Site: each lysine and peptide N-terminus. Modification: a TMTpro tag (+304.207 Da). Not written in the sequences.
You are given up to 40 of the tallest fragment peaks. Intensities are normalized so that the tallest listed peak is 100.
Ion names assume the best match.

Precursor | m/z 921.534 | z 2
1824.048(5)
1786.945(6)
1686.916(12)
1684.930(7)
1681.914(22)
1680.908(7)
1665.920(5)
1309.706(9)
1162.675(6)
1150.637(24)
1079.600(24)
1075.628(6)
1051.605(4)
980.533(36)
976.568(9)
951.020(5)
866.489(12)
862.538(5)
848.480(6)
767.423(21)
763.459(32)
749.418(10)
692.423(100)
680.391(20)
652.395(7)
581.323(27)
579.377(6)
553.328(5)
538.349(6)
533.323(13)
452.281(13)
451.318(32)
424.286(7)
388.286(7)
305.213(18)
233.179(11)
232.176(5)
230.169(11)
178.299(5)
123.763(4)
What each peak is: 451.318 is y1 +K | 538.349 is y2 +S | 692.423 is y4 +PG | 763.459 is y5 +A | 976.568 is y7 +NV | 1075.628 is y8 +V | 1162.675 is y9 +S | 452.281 is b1 +F | 581.323 is b2 +E | 680.391 is b3 +V | 767.423 is b4 +S | 866.489 is b5 +V | 980.533 is b6 +N | 1079.600 is b7 +V | 1150.637 is b8 +A | 749.418 is b4-H2O | 848.480 is b5-H2O | 424.286 is a1 | 553.328 is a2 | 652.395 is a3 | 1051.605 is a7 | 305.213 is cleaved tag
Candidate: FEVSVNVAPGSK (99%)
Modified residues: only the fixed ones | Chemical formula: C71[13C]14H138N16[15N]4O24 | Calculated monoisotopic mass: 1841.0544 Da | Share of listed intensity explained: 75% | Bonds covered: 10 of 11 | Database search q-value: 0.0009 | From protein: Inter alpha-trypsin inhibitor, heavy chain 4 (Itih4, A6X935) | Location: 128-139 | Neutral mass: 1841.053 Da

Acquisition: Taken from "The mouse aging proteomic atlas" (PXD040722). Sample: Mus musculus. Conditions of this sample: strain: C57BL/6J; genotype: wild type; mixed in run: ages 6, 15, 24 and 30 months. Digestion enzyme: trypsin. The measurements were made on Orbitrap Fusion Lumos.